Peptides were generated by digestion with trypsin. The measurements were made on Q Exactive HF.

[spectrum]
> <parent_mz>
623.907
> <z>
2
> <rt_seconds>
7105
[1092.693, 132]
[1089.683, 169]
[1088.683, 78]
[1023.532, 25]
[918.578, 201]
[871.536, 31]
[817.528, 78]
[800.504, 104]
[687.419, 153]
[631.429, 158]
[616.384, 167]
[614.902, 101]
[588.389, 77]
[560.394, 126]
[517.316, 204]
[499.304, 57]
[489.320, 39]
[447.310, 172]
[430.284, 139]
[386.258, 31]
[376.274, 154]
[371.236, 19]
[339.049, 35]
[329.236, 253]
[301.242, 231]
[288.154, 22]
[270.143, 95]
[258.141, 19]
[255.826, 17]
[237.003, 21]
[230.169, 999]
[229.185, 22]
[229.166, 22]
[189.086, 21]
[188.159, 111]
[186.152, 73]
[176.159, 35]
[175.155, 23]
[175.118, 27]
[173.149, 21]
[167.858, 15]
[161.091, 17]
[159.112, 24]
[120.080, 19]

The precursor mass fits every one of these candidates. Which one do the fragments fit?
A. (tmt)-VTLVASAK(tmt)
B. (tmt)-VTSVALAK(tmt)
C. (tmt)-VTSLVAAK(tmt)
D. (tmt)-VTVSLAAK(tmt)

B, i.e. (tmt)-VTSVALAK(tmt). Matched ions (b and y): 8 for A, 13 for B, 9 for C and 10 for D.

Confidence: secure
Peak identities:
- 230.169: whole tag
- 329.236: b1
- 301.242: a1
- 517.316: b3
- 918.578: y7
- 447.310: y2
- 616.384: b4
- 631.429: y4
- 376.274: y1
- 687.419: b5
- 430.284: b2
- 560.394: y3
- 800.504: b6
- 614.902: p-H2O^2+
- 270.143: TSV-H2O internal
- 817.528: y6
- 588.389: a4
- 499.304: b3-H2O
- 489.320: a3
- 871.536: b7
- 288.154: TSV internal
- 189.086: TS internal
- 258.141: SVA internal
- 161.091: TS-CO internal